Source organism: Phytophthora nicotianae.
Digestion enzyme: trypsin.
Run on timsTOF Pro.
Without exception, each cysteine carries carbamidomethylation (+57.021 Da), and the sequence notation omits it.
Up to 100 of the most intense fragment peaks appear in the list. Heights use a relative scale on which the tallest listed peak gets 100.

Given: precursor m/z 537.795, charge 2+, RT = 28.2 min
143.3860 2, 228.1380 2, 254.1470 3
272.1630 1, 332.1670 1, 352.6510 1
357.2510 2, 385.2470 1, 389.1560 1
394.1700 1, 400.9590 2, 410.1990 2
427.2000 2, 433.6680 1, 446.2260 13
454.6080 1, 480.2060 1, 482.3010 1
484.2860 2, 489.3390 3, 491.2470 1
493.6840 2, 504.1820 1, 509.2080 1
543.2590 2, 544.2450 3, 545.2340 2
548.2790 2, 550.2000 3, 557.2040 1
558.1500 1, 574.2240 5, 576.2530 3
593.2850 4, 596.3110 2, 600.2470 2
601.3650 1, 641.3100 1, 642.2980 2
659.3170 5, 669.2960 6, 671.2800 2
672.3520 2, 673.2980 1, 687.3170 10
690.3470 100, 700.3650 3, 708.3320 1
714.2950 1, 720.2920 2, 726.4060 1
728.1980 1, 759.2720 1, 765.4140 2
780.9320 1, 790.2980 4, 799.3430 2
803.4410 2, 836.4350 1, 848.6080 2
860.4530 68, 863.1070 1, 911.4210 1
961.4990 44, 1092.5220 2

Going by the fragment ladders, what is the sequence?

The precursor at m/z 537.795 with charge 2+ has a neutral mass of 1073.575 Da.

y-ion series, C-terminus onward, starting at 19.018 (water plus a proton):
y(n) 446.2260: +427.2082 = a gap, left open
y(n) 593.2850: +147.0590 = F
y(n) 690.3470: +97.0620 = P
y(n) 803.4410: +113.0940 = L/I
y(n) 860.4530: +57.0120 = G
y(n) 961.4990: +101.0460 = T
End of the y ladder to MH+: 113.08 = L/I

b series, read from the N-terminus, starting from a proton (1.007):
b(n) 272.1630: +271.1557 = a gap, left open
b(n) 385.2470: +113.0840 = L/I
b(n) 482.3010: +97.0540 = P
b(n) 726.4060: +244.1050 = a gap that could be F + P, or L/I + M, or M(+15.99) + P
From the final b ion to the full peptide (MH+, water subtracted): 330.17 = a gap, left open

Between the cleavages of b 726.4060 and y 446.2260, by the precursor mass: 97.04 = P

Combined: LTGLPFP[330.17]. These steps give only the mass of each gap. Read L as L or I.

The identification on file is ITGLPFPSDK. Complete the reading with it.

330.17 = SDK (calculated 330.154)
Peptide mass: 1073.576 Da (calculated).

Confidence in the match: firm
Assigned peaks: b(3)-H2O = 254.1470; b(3) = 272.1630; a(4) = 357.2510; b(4) = 385.2470; y(4) = 446.2260; b(5) = 482.3010; int. PFPSD = 544.2450; y(5) = 593.2850; y(6) = 690.3470; b(7) = 726.4060; y(7) = 803.4410; y(8) = 860.4530; y(9) = 961.4990